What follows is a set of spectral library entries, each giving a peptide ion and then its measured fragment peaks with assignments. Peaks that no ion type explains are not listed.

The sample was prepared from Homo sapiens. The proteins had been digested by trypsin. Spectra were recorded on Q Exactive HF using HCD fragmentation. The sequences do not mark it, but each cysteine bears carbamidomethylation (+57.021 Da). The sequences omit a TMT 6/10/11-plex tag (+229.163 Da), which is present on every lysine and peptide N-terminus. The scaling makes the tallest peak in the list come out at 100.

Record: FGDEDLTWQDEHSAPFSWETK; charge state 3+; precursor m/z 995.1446
    110.072,100 imm. H
    120.081,13 imm. F
    159.092,47 imm. W
    225.098,14 int HS
    230.170,84 tag ion
    249.098,9 int EH-H2O
    267.109,14 int EH
    376.276,45 y1
    377.239,9 b1
    477.324,44 y2
    549.287,35 b3
    606.366,23 y3
    678.329,12 b4
    792.446,17 y4
    793.357,65 b5
    879.481,15 y5
    906.441,26 b6
    1007.488,35 b7
    1123.599,43 y7
    1193.568,8 b8
    1436.656,17 b10
    1437.658,18 b10 13C
    1565.697,10 b11
    1566.699,11 b11 13C
How sure: very high, 99%

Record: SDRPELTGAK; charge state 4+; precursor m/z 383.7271
    227.103,6 int PE
    230.170,78 tag ion
    294.669,10 b3++
    317.201,7 b1
    376.276,100 y1
    407.716,63 b5++
    432.229,8 b2
    447.313,14 y2
    464.258,5 b6++
    487.307,6 y3-NH3
    504.334,15 y3
    505.777,9 b7-H2O++
    543.292,8 b8++
    571.304,12 b3-NH3
    797.398,10 b5-NH3
How sure: very high, 99%

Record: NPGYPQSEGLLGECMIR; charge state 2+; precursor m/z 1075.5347
    136.076,12 imm. Y
    155.082,14 int PG
    175.119,20 y1
    226.119,14 int PQ
    230.170,100 tag ion
    271.176,5 y2-NH3
    313.150,7 int PQS
    316.218,42 a1
    344.213,91 b1
    347.102,6 int GEC
    441.266,7 b2
    470.293,5 a3
    498.287,46 b3
    579.275,15 y4
    633.356,44 a4
    661.351,32 b4
    765.337,13 y6
    878.422,9 y7
    1048.528,26 y9
    1159.561,5 b9
    1177.568,6 y10
    1264.602,21 y11
    1392.664,5 y12
    1489.714,41 y13
    1806.853,22 y16
How sure: very high, 99%

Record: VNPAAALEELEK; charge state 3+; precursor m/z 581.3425
    141.102,6 int PA-CO
    157.133,11 int AL-CO
    169.097,9 int PA
    185.128,9 int AL
    215.139,15 int LE-CO
    230.170,70 tag ion
    241.082,11 int EE-H2O
    243.134,15 int LE
    259.092,10 int EE
    301.243,11 a1
    329.238,22 b1
    376.275,77 y1
    443.281,100 b2
    487.308,15 y2-H2O
    505.318,72 y2
    540.334,7 b3
    583.377,13 a4
    611.371,57 b4
    618.402,34 y3
    654.414,12 a5
    682.408,97 b5
    725.451,13 a6
    729.434,7 y4-H2O
    747.444,21 y4
    753.445,92 b6
    866.529,12 b7
    876.487,12 y5
    995.571,6 b8
How sure: very high, 99%

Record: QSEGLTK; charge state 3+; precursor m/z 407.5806
    230.170,98 tag ion
    330.234,25 a1
    358.229,66 b1
    376.276,93 y1
    417.266,19 a2
    427.250,17 b2-H2O
    428.234,5 b2-NH3
    445.261,51 b2
    459.312,8 y2-H2O
    477.323,100 y2
    546.309,25 a3
    556.293,7 b3-H2O
    574.303,59 b3
    603.330,8 a4
    613.314,9 b4-H2O
    629.418,7 y4-H2O
    631.325,84 b4
    647.429,6 y4
How sure: very high, 99%